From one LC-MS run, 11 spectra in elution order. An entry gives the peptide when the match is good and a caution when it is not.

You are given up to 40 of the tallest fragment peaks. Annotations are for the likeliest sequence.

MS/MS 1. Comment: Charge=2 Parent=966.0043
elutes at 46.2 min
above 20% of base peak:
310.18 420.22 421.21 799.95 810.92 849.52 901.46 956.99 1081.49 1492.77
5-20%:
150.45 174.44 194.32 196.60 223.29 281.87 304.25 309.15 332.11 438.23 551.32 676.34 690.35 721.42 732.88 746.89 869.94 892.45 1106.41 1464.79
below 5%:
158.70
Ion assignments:
310.18: y2
438.23: y3
551.32: y4
721.42: y6
849.52: y7
799.95: y13 2+
332.11: b3
1081.49: b9
690.35: b12 2+
1492.77: b13
746.89: b13 2+
810.92: b14 2+
892.45: b15 2+
420.22: y3-H2O
421.21: y3-NH3
956.99: prec-NH3 2+
Plausible peptides: {"SEDLHRVEDKGLLQYK picked at isotope +1": "strong"}
Theoretical neutral mass: 1928.9956 Da; Order taken from the database: S1-D3, L4-D9, G11-L12

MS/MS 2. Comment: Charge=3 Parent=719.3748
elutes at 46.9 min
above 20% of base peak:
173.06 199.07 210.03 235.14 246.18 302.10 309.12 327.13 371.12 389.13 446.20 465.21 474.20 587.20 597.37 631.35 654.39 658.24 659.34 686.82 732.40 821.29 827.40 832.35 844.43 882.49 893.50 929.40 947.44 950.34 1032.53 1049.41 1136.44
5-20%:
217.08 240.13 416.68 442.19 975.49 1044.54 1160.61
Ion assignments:
659.34: y7
844.43: y9
1044.54: y11
597.37: b6
654.39: b7
882.49: b9
827.40: y9-NH3
Plausible peptides: {"KVQAAVGPMTESLGQGQGQAAK": "strong"}
Theoretical neutral mass: 2155.1056 Da; From protein: Apolipoprotein A-II (LOC106605687, A0A1S3RYP1); Protein positions: 92-113; Termini: one end was not made by the enzyme; Order taken from the database: K1-V6, P8-M9, T10-E11, S12-L13, G14-Q15, G16-K22

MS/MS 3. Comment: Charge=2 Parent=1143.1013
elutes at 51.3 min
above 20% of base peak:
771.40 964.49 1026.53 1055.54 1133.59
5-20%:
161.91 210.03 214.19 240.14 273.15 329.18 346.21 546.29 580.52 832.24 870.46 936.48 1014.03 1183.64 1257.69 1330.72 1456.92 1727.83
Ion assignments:
346.21: y3
546.29: y5
771.40: y8
870.46: y9
1055.54: y11
1183.64: y12
1330.72: y13
964.49: y19 2+
1014.03: y20 2+
329.18: y3-NH3
240.14: b2-H2O
936.48: b9-H2O
1133.59: prec-H2O 2+
Plausible peptides: {"EKVGPLTNDFKGQVGPAAEQAK picked at isotope +1": "strong"}
Theoretical neutral mass: 2283.1859 Da; From protein: Apolipoprotein A-I (APOA1, B5XBH3); Protein positions: 225-246; Order taken from the database: E1-K2, G4-D9, G12-Q13, G15-A17, A18-E19, Q20-K22

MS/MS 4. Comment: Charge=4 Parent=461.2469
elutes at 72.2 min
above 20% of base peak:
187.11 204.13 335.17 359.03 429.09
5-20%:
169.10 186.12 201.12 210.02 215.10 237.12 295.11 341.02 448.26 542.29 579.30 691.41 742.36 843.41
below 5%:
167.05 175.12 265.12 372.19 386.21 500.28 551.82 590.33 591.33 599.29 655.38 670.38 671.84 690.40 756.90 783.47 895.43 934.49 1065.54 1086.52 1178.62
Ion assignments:
204.13: y2
335.17: y3
448.26: y4
579.30: y5
742.36: y6
843.41: y7
1086.52: y9
671.84: y11 2+
756.90: y13 2+
215.10: b2
186.12: y2-H2O
599.29: y10-NH3 2+
187.11: a2
237.12: int TY-CO
265.12: int TY
295.11: int YM
372.19: int KQD
500.28: int KQDK
Plausible peptides: {"DVLGLKQDKTYMIMGK picked at isotope +2": "very strong"}
Theoretical neutral mass: 1838.9634 Da; Order taken from the database: D1-V2, G4-L5, K6-Q7, D8-K9, G15-K16

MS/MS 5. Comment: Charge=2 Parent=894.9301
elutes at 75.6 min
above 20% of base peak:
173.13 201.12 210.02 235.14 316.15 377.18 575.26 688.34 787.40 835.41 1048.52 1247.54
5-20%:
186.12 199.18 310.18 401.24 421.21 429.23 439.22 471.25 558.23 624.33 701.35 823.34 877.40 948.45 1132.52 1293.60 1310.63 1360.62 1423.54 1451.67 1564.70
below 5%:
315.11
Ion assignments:
310.18: y2
439.22: y3
624.33: y4
787.40: y5
1132.52: y8
1247.54: y9
1360.62: y10
201.12: b2
316.15: b3
429.23: b4
421.21: y3-H2O
173.13: a2
401.24: a4
Plausible peptides: {"SIDLLDDTEYK(cam)EYK": "moderate"}

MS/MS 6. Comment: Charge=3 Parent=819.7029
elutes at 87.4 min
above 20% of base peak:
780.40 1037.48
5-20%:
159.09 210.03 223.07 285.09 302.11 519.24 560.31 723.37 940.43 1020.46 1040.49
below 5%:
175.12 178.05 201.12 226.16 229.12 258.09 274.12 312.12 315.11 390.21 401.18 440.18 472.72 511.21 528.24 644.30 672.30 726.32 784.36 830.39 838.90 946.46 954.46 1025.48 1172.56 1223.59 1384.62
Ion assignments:
175.12: y1
390.21: y3
560.31: y5
723.37: y6
780.40: y7
940.43: y8
1037.48: y9
519.24: y9 2+
1223.59: y11
302.11: b2
401.18: b3
644.30: b5
830.39: b6
472.72: b7 2+
1020.46: y9-NH3
528.24: b8-NH3 2+
274.12: a2
258.09: int PC(cam)
315.11: int PC(cam)G
159.09: immonium W
Plausible peptides: {"WDVKDWNQC(cam)SVPC(cam)GYGIQSR picked at isotope +2": "very strong"}
Theoretical neutral mass: 2454.0845 Da; From protein: A disintegrin and metalloproteinase with thrombospondin motifs 13 (adamts13, A0A1S3NJZ7); Protein positions: 1206-1225; Order taken from the database: W1-D2, K4-D5, Q8-C9, S10-V11, G16-I17, Q18-S19

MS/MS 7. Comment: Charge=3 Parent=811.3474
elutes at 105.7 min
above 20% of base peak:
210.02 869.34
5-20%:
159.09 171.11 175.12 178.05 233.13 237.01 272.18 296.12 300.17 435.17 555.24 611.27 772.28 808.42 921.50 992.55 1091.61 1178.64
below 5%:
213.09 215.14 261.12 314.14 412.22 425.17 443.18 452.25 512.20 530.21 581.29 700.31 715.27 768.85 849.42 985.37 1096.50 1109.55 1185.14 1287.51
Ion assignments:
175.12: y1
555.24: y4
715.27: y5
772.28: y6
869.34: y7
435.17: y7 2+
300.17: b2
272.18: a2
412.22: int PTNV
159.09: immonium W
Plausible peptides: {"LWWDNPTNVGTYDPGC(cam)GC(cam)YR picked at isotope +1": "strong"}
Theoretical neutral mass: 2430.0158 Da; From protein: Metalloendopeptidase (LOC106571464, A0A1S3MA64); Protein positions: 536-555; Order taken from the database: L1-W2, W3-D13, G17-Y19

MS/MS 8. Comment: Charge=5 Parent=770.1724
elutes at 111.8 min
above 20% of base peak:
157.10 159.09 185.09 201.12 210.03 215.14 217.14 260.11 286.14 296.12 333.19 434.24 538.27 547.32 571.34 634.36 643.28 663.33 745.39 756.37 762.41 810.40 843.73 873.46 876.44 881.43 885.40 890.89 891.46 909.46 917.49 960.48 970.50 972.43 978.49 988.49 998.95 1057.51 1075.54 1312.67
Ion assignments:
333.19: y2
434.24: y3
547.32: y4
634.36: y5
762.41: y6
891.46: y7
978.49: y8
1075.54: y9
538.27: y9 2+
643.28: b6
756.37: b7
885.40: b8
972.43: b9
998.95: b18 2+
745.39: y6-NH3
873.46: y7-H2O
960.48: y8-H2O
157.10: int PS-CO
185.09: int PS
201.12: int SL
215.14: int LT
286.14: int DGL
159.09: immonium W
Plausible peptides: {"ATTTHMLESWESAAHLDN(deam)KFDGLLTPSEQSLTWK picked at isotope +1": "moderate", "ATTTHMLESWESAAHLDNKFDGLLTPSEQSLTWK picked at isotope +2": "very weak"}
From protein: Apolipoprotein B-100 (apoba, A0A1S3SQ44); Protein positions: 1910-1943

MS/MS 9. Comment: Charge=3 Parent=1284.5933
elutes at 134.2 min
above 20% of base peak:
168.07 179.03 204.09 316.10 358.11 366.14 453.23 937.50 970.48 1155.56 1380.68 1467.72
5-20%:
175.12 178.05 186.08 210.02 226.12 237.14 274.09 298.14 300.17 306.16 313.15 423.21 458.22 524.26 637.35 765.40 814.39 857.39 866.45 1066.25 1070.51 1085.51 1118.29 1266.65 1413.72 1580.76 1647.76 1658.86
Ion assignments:
175.12: y1
306.16: y2
453.23: y3
524.26: y4
637.35: y5
765.40: y6
866.45: y7
937.50: y8
1155.56: y10
1380.68: y12
1467.72: y13
1580.76: y14
237.14: b2
423.21: b3
857.39: b7
970.48: b8
1085.51: b9
1647.76: b15
226.12: int PQ
313.15: int SPQ
Plausible peptides: {"HVWFGETIN(deam)GGTEFAYNDETLSPQSMATQLAFMR picked at isotope +2": "strong"}
Theoretical neutral mass: 3848.7451 Da; Order taken from the database: H1-V2, F4-T7, G10-A15, Y16-T20, P23-Q24, S25-M26

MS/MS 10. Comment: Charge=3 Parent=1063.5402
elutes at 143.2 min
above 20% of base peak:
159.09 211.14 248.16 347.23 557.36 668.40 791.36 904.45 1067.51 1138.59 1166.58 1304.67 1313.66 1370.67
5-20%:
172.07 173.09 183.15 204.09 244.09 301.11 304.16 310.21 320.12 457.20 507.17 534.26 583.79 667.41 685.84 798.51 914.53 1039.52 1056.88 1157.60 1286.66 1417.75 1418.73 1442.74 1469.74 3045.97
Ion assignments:
248.16: y2
347.23: y3
557.36: y5
798.51: y7
1157.60: y10
1304.67: y11
1417.75: y12
791.36: b6
904.45: b7
1067.51: b8
534.26: b8 2+
1166.58: b9
583.79: b9 2+
1313.66: b10
1370.67: b11
685.84: b11 2+
1469.74: b12
667.41: y6-H2O
668.40: y6-NH3
1286.66: y11-H2O
1138.59: a9
172.07: int GN
183.15: int PL-CO
211.14: int PL
244.09: int DQ
301.11: int GNE
304.16: int VFG
310.21: int PLV
507.17: int FDED
Plausible peptides: {"RDQYLDIYVFGVGNEIFDEDIQPLVTK picked at isotope +2": "very strong"}
Theoretical neutral mass: 3185.5921 Da; From protein: C3/C5 convertase (LOC106602980, A0A1S3RH23); Protein positions: 411-437; Order taken from the database: R1-D6, G13-E15, D18-D20, I21-Q22, P23-L24, T26-K27

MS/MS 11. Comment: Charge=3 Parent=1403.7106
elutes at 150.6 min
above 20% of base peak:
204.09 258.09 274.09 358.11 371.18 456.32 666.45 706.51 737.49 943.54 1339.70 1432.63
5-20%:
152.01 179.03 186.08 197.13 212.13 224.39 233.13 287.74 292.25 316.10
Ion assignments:
456.32: y4
666.45: y6
737.49: y7
943.54: y17 2+
1432.63: b12
197.13: int PV
258.09: int PC(cam)
Plausible peptides: {"LSGYSYRVEDFDPYPC(cam)LPYPPIIEEELEVAPLPVLK picked at isotope +1": "weak"}

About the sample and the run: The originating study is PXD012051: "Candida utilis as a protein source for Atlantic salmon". The biological material was derived from Salmo salar. Recorded for this sample: material: blood plasma. Cleavage enzyme: trypsin. Tandem mass spectra were obtained on Q Exactive.